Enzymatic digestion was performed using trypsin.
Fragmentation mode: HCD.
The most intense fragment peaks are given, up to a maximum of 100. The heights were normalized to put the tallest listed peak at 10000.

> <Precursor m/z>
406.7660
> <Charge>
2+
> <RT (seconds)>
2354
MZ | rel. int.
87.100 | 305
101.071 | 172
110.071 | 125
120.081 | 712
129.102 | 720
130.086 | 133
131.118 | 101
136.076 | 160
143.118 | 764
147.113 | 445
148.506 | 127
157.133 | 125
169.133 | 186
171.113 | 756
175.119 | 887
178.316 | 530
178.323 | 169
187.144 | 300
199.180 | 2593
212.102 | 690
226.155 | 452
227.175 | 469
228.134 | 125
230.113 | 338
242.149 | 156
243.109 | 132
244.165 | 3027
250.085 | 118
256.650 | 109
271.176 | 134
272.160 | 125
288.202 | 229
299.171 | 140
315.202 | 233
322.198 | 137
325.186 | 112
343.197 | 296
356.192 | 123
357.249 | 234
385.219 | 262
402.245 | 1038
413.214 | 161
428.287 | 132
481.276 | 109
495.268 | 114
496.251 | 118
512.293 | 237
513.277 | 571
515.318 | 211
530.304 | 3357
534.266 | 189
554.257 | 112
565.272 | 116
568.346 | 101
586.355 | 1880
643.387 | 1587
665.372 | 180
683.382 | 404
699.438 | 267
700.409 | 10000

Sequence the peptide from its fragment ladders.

Precursor at m/z 406.7660 and 2+, hence neutral mass 811.517 Da.

y series | from C-terminus | start H2O + H+ (19.018):
y1 147.113: +128.095 = K
y2 244.165: +97.052 = P
y3 357.249: +113.084 = L/I
y4 428.287: +71.038 = A
y5 515.318: +87.031 = S
y6 586.355: +71.037 = A
y7 699.438: +113.083 = L/I
Final y -> MH+: 113.09 = L/I

Sequence matched: LIASALPK (theoretical mass 811.517 Da). The ladders do not distinguish L from I.

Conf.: 0.99
Fragment annotation:
y1-H2O	129.102
y1-NH3	130.086
y1	147.113
a2	199.180
ASA-H2O internal	212.102
y2-H2O	226.155
b2	227.175
ASA internal	230.113
y2	244.165
IAS internal	272.160
IASA internal	343.197
y3	357.249
y4	428.287
y5	515.318
y6-H2O	568.346
y6	586.355
y7	699.438